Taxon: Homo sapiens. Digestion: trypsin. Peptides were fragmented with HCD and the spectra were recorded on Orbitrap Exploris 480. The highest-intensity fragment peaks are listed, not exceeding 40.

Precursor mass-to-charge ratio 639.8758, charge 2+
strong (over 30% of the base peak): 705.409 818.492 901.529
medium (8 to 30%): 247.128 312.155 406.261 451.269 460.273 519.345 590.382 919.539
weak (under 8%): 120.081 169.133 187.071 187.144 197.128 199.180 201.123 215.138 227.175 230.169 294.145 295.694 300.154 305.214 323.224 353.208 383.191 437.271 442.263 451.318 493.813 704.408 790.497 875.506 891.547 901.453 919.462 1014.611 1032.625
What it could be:
#1 [TMTpro]-TLADLTLLD (firm)
Calculated mass: 1277.7403 Da; Error: -2.6 ppm; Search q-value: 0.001; Protein: Apolipoprotein B-100 (APOB, P04114); Protein positions: 2013-2021; Protein's organism: Homo sapiens; Measured neutral mass: 1277.737 Da; Termini: one end was not made by the enzyme; Order not fixed by the main ion series: L8-D9
Peak identities:
int(AD) 187.071
int(LT-CO) 187.144
int(LT-H2O) 197.128
int(LL-CO) 199.180
int(LT) 215.138
int(LL) 227.175
y2 247.128
int(LAD) 300.154
intact tag 305.214
b1 406.261
b2 519.345
b3 590.382
b4 705.409
a5 790.497
b5 818.492
a6 891.547
b6-H2O 901.529
b6 919.539
b7-H2O 1014.611
b7 1032.625